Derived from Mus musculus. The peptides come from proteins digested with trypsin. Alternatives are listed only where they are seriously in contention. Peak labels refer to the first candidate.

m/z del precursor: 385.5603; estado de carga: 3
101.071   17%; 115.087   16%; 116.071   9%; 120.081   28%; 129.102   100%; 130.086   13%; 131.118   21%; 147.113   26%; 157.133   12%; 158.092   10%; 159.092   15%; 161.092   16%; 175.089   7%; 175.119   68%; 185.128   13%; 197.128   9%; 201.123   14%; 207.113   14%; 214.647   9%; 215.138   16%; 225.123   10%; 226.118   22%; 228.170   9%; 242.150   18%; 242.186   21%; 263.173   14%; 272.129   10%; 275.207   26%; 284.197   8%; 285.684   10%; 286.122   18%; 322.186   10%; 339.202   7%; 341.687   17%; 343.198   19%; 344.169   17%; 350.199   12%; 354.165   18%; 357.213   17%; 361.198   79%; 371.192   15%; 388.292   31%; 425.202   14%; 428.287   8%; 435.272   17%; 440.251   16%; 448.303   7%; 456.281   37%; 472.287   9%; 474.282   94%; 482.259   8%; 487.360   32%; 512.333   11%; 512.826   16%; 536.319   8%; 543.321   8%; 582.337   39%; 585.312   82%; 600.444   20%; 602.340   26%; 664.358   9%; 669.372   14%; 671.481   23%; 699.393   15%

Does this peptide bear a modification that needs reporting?
No modifications to list.

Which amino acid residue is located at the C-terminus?
Arginine, R.

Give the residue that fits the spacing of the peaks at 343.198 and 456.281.
The observed gap, 113.083, agrees with the residue mass of leucine or isoleucine (L/I), 113.084.

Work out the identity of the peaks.
175.119: y1 +R
361.198: y2 +W
474.282: y3 +L
602.340: y4 +Q
699.393: y5 +P
350.199: y5^2+
228.170: b2 +VK
343.198: b3 +D
456.281: b4 +L
158.092: y1-NH3
344.169: y2-NH3
585.312: y4-NH3
341.687: y5-NH3^2+
428.287: a4
339.202: internal-LPQ
357.213: internal-KDL
101.071: imm(Q)
159.092: imm(W)

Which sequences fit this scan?
VKDLPQLWR
Est. probability: 98%
Other possibilities: none in contention
Apparently also in the isolation window: LQELALVLKK/3 at m/z 385.59, with y1 147.113, b2 242.150, y2 275.207, b3 371.192, y3 388.292, y4 487.360, y5 600.444, y6 671.481